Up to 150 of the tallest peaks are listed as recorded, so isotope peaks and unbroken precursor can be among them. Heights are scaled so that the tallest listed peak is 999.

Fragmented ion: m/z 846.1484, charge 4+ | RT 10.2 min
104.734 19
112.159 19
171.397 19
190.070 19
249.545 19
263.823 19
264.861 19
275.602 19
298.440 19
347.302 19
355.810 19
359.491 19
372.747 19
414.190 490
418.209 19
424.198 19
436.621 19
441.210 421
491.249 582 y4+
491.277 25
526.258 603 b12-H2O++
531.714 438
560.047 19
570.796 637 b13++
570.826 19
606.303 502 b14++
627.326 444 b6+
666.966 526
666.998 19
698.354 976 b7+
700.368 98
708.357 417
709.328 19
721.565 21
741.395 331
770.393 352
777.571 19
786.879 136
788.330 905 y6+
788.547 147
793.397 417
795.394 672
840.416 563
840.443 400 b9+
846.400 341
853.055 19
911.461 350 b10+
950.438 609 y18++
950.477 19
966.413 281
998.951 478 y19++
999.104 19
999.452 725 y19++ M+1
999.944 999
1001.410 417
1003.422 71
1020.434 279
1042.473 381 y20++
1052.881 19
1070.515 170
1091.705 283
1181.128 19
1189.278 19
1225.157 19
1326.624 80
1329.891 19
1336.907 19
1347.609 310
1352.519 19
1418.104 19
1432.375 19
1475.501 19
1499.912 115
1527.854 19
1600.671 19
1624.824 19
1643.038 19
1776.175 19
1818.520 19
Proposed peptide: [+57.0215]-RPAASSAAAASAAASSPAGGGGEAQELLEHC[+57.0215]GVC[+57.0215]R (0.30) / anything else (0.70)

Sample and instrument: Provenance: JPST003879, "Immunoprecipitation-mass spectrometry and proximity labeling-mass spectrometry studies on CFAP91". The sample analysed here came from Mus musculus. The sample: method: nanoLC-MS/MS, timsTOF Pro. Digested with trypsin.